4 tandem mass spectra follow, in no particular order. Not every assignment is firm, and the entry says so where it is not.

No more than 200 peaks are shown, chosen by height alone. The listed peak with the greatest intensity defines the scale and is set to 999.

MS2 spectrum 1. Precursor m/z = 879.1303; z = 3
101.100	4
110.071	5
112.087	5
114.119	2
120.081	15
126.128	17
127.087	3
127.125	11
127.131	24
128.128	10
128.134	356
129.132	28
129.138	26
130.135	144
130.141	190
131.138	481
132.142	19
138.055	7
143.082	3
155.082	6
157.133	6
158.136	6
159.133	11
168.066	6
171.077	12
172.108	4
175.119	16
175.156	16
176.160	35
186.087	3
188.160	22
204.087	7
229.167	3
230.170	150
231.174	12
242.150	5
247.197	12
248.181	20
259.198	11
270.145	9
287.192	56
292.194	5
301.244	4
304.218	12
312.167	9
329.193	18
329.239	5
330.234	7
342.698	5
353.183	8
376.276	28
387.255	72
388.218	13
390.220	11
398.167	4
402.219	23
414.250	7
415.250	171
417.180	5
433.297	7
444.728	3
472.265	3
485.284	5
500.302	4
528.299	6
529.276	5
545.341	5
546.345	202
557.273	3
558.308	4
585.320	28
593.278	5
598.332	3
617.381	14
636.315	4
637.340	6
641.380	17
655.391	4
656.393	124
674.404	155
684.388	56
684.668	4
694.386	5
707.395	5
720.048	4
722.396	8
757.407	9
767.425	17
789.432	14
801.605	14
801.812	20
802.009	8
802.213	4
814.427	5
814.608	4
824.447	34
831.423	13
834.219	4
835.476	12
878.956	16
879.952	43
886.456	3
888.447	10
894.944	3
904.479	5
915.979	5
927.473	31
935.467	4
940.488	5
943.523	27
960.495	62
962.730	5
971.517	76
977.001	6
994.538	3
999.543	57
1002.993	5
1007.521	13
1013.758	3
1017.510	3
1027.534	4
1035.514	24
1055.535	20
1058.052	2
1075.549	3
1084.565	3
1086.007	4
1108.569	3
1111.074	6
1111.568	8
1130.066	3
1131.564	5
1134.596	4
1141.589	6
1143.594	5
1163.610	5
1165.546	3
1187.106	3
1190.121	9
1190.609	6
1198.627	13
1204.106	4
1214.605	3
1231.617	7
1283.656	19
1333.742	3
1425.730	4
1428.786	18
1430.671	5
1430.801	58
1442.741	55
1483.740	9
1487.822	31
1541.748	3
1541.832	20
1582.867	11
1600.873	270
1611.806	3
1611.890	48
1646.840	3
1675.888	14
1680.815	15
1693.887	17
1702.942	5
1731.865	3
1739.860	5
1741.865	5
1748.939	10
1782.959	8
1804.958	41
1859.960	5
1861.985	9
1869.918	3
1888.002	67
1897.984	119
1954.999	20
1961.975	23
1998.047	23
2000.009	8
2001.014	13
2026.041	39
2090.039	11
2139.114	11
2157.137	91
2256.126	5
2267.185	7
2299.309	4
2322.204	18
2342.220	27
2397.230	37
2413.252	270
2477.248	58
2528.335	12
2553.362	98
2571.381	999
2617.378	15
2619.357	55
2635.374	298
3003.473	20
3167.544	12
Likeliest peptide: [+229.1629]-GQP[+15.9949]GVM[+15.9949]GFP[+15.9949]GP[+15.9949]K[+229.1629]GNDGAP[+15.9949]GK[+229.1629] (75%)
Fragment matches:
120.081 immonium F
126.128 reporter
127.125 reporter
127.131 reporter
128.128 reporter
128.134 reporter
129.132 reporter
129.138 reporter
130.135 reporter
130.141 reporter
131.138 reporter
132.142 reporter isotope
230.170 cleaved tag
231.174 cleaved tag isotope
259.198 a1
270.145 int. P[+15.9949]GV
287.192 b1
329.193 y5-NH3^2+
376.276 y1
387.255 a2
415.250 b2
417.180 int. P[+15.9949]GVM[+15.9949]
433.297 y2
500.302 a3
528.299 b3
546.345 y3
585.320 b4
617.381 y4
641.380 int. P[+15.9949]GP[+15.9949]K[+229.1629]
656.393 a5
674.404 y5
684.388 b5
707.395 y10-NH3^2+
757.407 int. P[+15.9949]K[+229.1629]GND
767.425 b6-CH4SO
789.432 y6
814.427 int. P[+15.9949]K[+229.1629]GNDG
824.447 b7-CH4SO
831.423 b6
886.456 y7-NH3
888.447 b7
960.495 y8
971.517 b8-CH4SO
1007.521 a8
1017.510 b8-H2O
1035.514 b8
1084.565 b9-CH4SO
1111.074 y18^2+
1111.568 y18^2+ isotope
1141.589 b10-CH4SO
1430.801 y10
1487.822 y11
1582.867 y12-H2O
1600.873 y12
1611.890 b12-CH4SO
1675.888 b12
1782.959 b14-CH4SO
1804.958 y14
1888.002 y15-CH4SO
1897.984 b15-CH4SO
1954.999 b16-CH4SO
1961.975 b15
2026.041 b17-CH4SO
2090.039 b17
2157.137 y18-CH4SO
2635.374 prec

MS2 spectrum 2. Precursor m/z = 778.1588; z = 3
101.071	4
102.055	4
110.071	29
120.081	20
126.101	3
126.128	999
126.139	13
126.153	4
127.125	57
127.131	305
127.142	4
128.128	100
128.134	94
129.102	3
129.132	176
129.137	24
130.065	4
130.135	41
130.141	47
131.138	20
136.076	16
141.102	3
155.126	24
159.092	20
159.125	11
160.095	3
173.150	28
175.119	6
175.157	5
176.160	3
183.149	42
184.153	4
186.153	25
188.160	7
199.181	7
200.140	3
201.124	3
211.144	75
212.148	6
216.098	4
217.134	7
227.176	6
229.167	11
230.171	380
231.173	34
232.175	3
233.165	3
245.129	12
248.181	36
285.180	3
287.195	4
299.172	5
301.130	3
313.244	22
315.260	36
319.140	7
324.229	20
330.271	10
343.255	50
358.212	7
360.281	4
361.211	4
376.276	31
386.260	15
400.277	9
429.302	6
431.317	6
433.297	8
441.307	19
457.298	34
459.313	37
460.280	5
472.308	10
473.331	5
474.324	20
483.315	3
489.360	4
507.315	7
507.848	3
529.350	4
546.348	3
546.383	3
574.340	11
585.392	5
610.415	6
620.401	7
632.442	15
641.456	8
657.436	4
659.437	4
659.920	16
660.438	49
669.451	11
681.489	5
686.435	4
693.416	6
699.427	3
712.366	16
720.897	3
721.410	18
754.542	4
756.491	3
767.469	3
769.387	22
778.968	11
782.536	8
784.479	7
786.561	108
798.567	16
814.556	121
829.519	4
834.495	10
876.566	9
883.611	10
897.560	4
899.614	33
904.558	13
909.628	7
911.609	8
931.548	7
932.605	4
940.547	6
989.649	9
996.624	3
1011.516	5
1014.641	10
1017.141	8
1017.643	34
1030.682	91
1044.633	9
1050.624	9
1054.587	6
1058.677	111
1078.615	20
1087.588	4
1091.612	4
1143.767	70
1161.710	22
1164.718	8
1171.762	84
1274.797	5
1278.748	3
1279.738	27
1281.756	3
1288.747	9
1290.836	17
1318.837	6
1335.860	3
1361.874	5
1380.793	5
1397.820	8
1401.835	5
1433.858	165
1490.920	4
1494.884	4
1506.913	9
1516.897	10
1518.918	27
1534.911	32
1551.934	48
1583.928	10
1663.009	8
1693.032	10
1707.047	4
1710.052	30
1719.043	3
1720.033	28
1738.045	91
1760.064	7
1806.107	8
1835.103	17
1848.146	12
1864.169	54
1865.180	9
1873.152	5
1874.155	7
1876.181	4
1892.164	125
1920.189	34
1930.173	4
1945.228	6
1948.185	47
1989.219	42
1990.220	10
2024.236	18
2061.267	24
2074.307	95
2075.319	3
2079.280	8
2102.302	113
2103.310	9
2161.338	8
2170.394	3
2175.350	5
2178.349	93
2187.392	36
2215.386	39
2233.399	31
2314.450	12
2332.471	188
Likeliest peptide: [+229.1629]-LNK[+229.1629]PFLFDTK[+229.1629]PLIV (99%)
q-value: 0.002
Species: Homo sapiens
Fragment matches:
120.081 immonium F
126.128 reporter
127.125 reporter
127.131 reporter
128.128 reporter
128.134 reporter
129.132 reporter
129.137 reporter
130.135 reporter
130.141 reporter
131.138 reporter
230.171 cleaved tag
231.173 cleaved tag isotope
232.175 cleaved tag 2nd isotope
315.260 a1
324.229 int. PLI
343.255 b1
358.212 int. PFL
429.302 a2
441.307 y4
457.298 b2
574.340 int. DTK[+229.1629]
659.920 b7^2+
669.451 int. TK[+229.1629]PL
681.489 int. K[+229.1629]PLI
721.410 int. FDTK[+229.1629]
786.561 a3
798.567 y5
814.556 b3
883.611 a4
899.614 y6
911.609 b4
996.624 y7-H2O
1014.641 y7
1030.682 a5
1058.677 b5
1143.767 a6
1161.710 y8
1171.762 b6
1274.797 y9
1290.836 a7
1318.837 b7
1433.858 b8
1506.913 a9
1516.897 b9-H2O
1518.918 y11
1534.911 b9
1864.169 a10
1865.180 a10 isotope
1874.155 b10-H2O
1876.181 y12
1892.164 b10
1989.219 b11
1990.220 b11 isotope
2074.307 a12
2075.319 a12 isotope
2102.302 b12
2103.310 b12 isotope
2187.392 a13
2215.386 b13
2332.471 prec

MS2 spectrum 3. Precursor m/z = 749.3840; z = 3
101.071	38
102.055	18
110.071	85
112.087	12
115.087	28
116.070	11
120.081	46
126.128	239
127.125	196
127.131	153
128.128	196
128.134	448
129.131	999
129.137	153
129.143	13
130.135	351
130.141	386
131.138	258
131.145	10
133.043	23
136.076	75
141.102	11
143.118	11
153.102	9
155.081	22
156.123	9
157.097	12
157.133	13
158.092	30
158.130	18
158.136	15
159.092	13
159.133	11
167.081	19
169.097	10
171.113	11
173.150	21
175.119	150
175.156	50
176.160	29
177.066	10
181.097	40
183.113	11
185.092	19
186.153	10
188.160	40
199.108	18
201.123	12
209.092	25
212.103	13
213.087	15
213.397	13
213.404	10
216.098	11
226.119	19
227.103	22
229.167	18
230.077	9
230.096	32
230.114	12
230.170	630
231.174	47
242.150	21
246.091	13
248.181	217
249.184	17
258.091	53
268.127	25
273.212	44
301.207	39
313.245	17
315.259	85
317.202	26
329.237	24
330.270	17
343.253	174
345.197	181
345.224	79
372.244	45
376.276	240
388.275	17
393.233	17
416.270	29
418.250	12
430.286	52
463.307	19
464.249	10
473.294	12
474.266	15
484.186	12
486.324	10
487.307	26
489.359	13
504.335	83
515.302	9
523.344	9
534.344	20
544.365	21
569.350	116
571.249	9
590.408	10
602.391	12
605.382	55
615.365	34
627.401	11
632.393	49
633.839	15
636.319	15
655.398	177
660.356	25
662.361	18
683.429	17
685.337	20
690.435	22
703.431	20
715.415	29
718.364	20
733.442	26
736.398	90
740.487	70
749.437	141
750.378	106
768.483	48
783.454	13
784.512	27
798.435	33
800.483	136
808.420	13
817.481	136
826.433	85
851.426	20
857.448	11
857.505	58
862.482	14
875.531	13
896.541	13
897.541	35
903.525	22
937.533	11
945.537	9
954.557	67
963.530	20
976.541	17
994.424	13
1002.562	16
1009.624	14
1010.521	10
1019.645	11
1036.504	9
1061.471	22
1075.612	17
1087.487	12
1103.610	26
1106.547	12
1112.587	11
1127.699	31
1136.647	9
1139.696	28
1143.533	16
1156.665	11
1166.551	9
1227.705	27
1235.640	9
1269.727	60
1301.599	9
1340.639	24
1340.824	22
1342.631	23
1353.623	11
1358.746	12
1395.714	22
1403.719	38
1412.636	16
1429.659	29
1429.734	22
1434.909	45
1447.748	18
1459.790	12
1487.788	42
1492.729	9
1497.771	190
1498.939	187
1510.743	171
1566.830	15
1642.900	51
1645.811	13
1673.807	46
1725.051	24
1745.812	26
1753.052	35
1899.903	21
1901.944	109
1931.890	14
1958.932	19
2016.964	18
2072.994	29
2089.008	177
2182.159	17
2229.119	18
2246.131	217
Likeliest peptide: [+229.1629]-N[+0.9840]K[+229.1629]DQGTYEDYVEGLR (99%)
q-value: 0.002
Species: Homo sapiens
Fragment matches:
101.071 immonium Q
102.055 immonium E
112.087 immonium R-NH3
126.128 reporter
127.125 reporter
127.131 reporter
128.128 reporter
128.134 reporter
129.131 reporter
129.137 reporter
129.143 reporter
130.135 reporter
130.141 reporter
131.138 reporter
131.145 reporter
136.076 immonium Y
158.092 y1-NH3
175.119 y1
230.170 cleaved tag
231.174 cleaved tag isotope
317.202 a1
345.197 b1
345.224 y3
474.266 y4
633.839 b7^2+
736.398 y6
817.481 b3
851.426 y7
945.537 b4
1002.562 b5
1075.612 a6
1103.610 b6
1143.533 y9
1301.599 y11
1395.714 b8
1412.636 y12-NH3
1429.659 y12
1492.729 b9-H2O
1510.743 b9
1645.811 a10
1673.807 b10
1958.932 b13
2246.131 prec

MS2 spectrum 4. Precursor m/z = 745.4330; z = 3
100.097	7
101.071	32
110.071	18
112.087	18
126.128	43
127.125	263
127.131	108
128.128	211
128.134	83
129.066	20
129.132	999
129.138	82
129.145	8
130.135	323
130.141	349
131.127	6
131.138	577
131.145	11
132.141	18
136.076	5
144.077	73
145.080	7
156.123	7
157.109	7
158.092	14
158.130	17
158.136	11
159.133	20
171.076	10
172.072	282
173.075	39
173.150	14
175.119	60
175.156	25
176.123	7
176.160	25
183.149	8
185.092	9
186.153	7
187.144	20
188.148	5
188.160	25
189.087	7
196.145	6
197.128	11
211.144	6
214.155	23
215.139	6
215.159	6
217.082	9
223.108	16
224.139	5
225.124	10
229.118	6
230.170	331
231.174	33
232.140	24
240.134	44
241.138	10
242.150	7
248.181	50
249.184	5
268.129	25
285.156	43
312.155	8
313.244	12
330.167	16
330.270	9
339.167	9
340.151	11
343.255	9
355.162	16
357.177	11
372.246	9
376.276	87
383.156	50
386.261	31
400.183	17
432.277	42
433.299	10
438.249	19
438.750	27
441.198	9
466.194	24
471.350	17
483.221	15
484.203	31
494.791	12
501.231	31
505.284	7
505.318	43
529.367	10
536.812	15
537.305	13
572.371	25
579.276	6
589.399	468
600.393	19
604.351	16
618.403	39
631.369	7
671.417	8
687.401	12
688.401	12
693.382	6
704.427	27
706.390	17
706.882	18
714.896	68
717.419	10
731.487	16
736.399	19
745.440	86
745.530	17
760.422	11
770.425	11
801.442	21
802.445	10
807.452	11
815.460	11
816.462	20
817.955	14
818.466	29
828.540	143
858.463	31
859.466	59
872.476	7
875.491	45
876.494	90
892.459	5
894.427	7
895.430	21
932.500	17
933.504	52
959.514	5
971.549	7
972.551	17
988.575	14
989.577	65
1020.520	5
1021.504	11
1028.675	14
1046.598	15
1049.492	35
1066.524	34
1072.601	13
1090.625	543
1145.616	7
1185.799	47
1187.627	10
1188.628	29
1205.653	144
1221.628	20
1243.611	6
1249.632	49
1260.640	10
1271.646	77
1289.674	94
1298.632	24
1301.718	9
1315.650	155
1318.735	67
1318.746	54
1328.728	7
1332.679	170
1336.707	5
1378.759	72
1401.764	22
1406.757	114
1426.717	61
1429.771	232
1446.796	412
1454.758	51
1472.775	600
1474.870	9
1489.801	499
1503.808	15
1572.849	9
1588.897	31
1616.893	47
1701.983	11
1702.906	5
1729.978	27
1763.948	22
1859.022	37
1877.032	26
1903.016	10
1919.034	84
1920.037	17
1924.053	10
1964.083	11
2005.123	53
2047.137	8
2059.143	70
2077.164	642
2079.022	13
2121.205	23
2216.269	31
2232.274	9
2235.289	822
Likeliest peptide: LK[+229.1629]EC[+57.0215]C[+57.0215]EK[+229.1629]PLLEK[+229.1629] (90%)
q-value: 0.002
Species: Homo sapiens
Fragment matches:
126.128 reporter
127.125 reporter
127.131 reporter
128.128 reporter
128.134 reporter
129.132 reporter
129.138 reporter
129.145 reporter
130.135 reporter
130.141 reporter
131.138 reporter
131.145 reporter
132.141 reporter isotope
230.170 cleaved tag
231.174 cleaved tag isotope
376.276 y1
471.350 b2
505.318 y2
600.393 b3
618.403 y3
731.487 y4
745.440 prec^3+
760.422 b4
817.955 y9^2+
828.540 y5
1021.504 a6
1049.492 b6
1185.799 y6
1378.759 a7
1406.757 b7
1474.870 y8
1503.808 b8
1588.897 a9
1616.893 b9
1701.983 a10
1729.978 b10
1763.948 y10
1859.022 b11
2121.205 y11

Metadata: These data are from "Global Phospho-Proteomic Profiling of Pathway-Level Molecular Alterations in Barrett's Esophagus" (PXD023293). The sample is from Homo sapiens. The proteins were cleaved with trypsin. For these measurements the instrument was Q Exactive HF-X. Processing: isotope clusters collapsed and converted to charge 1; other peaks left as measured.